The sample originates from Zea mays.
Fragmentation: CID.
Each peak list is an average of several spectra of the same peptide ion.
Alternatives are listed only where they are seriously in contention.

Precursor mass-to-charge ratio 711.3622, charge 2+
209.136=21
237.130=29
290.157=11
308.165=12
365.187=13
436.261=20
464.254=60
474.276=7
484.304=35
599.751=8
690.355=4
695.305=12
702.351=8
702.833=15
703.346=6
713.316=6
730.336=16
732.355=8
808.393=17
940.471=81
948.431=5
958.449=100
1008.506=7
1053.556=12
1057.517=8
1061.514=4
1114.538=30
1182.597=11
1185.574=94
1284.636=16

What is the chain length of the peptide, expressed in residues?
It contains 12 residues.

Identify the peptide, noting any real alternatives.
HVAGVPEEELWR [almost certain]

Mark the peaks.
474.276 is y3+; 732.355 is y5+; 958.449 is y7+; 1057.517 is y8+; 1114.538 is y9+; 1185.574 is y10+; 1284.636 is y11+; 237.130 is b2+; 308.165 is b3+; 365.187 is b4+; 464.254 is b5+; 690.355 is b7+; 948.431 is b9+; 1061.514 is b10+; 290.157 is b3-H2O+; 209.136 is a2+; 436.261 is a5+; 702.351 is precursor-H2O++; 702.833 is precursor-NH3++; 703.346 is precursor-NH3++ iso1